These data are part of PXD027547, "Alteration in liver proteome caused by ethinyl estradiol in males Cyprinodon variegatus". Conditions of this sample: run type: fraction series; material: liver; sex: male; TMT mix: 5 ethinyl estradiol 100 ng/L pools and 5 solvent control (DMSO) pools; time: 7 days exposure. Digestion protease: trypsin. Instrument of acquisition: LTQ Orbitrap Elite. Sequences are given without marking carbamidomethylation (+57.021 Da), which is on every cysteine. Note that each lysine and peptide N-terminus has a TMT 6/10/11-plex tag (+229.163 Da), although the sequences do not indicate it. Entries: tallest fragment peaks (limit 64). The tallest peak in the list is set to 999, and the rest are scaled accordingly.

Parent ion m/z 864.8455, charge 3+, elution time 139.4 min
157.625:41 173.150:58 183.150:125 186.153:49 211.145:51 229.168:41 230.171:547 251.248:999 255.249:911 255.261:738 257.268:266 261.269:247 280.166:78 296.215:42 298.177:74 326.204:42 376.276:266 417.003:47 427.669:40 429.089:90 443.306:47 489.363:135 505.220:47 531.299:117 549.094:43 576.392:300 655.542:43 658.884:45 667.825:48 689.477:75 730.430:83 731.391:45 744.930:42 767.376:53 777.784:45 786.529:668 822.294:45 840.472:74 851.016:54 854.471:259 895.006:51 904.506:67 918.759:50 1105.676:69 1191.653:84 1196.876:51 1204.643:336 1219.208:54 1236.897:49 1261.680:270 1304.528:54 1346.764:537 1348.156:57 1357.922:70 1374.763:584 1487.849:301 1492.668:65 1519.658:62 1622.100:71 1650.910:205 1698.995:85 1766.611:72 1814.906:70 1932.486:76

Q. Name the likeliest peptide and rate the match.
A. SVDSNKDGLLYGVPISIK (confidence 99%)

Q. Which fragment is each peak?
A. {"whole tag": 230.171, "int(PIS-H2O)": 280.166, "int(PIS)": 298.177, "y1": 376.276, "y6^2+": 443.306, "y2": 489.363, "b3": 531.299, "y3": 576.392, "y4": 689.477, "y5": 786.529, "b12^2+": 854.471, "b13-H2O^2+": 895.006, "y8": 1105.676, "b8": 1261.680, "a9": 1346.764, "b9": 1374.763, "b10": 1487.849, "b11": 1650.910}

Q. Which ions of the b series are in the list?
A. b3, b8, b9, b10, b11 and b12.

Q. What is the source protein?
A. Fatty-acid amide hydrolase 1 (A0A3Q2CBK4), residues 114 to 131.

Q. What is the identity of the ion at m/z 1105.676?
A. The ion at m/z 1105.676 is y8, corresponding to the last 8 residues (YGVPISIK), charge 1+.